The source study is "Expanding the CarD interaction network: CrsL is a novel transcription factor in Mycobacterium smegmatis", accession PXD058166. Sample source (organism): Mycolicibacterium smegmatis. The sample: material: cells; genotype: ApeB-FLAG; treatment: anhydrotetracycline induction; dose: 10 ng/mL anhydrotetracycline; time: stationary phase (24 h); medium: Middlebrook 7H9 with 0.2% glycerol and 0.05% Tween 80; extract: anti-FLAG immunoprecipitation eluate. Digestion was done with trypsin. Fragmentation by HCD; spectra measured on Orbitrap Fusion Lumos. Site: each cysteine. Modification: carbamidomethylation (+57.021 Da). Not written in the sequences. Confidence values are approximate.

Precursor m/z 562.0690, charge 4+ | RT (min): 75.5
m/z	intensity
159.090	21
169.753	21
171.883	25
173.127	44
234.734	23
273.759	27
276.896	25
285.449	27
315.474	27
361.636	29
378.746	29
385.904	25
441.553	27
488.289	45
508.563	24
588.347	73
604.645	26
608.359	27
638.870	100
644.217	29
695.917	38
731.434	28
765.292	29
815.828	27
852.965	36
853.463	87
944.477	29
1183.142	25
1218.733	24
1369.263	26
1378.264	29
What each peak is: {"a2": 173.127, "y8++": 488.289, "y10++": 588.347, "y11++": 638.870, "y15++": 852.965}
Possible identities:
1. TVAGVIDEALTTVFRTPVVTR, probability 60%